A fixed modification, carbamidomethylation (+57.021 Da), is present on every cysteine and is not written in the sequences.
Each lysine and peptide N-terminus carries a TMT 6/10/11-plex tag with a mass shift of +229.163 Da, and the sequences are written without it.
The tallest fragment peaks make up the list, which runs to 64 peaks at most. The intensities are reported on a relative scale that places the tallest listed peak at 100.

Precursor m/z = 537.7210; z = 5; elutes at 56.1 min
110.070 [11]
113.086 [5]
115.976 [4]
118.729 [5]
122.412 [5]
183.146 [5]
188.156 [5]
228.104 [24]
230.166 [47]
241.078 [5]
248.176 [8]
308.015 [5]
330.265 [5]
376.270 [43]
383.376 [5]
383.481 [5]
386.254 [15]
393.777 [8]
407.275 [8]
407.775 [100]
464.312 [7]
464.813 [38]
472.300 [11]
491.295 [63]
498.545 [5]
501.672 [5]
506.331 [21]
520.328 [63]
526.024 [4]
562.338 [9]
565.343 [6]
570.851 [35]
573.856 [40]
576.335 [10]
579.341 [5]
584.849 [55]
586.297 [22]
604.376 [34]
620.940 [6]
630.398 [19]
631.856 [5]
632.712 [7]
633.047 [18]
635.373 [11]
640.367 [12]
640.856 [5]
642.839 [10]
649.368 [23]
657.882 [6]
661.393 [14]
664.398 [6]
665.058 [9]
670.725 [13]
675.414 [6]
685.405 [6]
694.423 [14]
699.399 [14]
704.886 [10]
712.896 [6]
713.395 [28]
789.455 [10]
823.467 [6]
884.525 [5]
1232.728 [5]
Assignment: KLGGPQEEQIKNAIDK, probability 99%
Modifications: only the fixed ones
Formula: C108[13C]16H210N26[15N]4O34
Monoisotopic mass: 2683.6044 Da
Bond coverage: 11 of 15
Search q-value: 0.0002
Protein: Transaldolase (Taldo1, Q93092)
Position in protein: 71-86
Taxon: Mus musculus
Measured neutral mass: 2683.569 Da
Marked peaks: 230.166 whole tag, 376.270 y1, 407.775 b4²⁺, 472.300 int KN, 491.295 y2, 520.328 b6²⁺, 565.343 y6-NH3²⁺, 573.856 y6²⁺, 576.335 b7-NH3²⁺, 584.849 b7²⁺, 604.376 y3, 630.398 y7²⁺, 632.712 b11³⁺, 640.367 b8-H2O²⁺, 640.856 b8-NH3²⁺, 649.368 b8²⁺, 670.725 b12³⁺, 675.414 y4, 694.423 y8²⁺, 704.886 b9-NH3²⁺, 713.395 b9²⁺, 789.455 y5, 823.467 y10²⁺

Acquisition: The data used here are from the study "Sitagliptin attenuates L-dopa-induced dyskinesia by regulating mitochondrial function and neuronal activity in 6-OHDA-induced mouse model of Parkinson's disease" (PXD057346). The sample under study is from Mus musculus. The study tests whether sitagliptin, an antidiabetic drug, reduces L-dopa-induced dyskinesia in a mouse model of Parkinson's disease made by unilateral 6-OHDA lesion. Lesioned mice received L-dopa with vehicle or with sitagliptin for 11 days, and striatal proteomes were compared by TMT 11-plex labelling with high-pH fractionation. Protease: trypsin. Fragmentation: HCD; instrument: Orbitrap Exploris 240.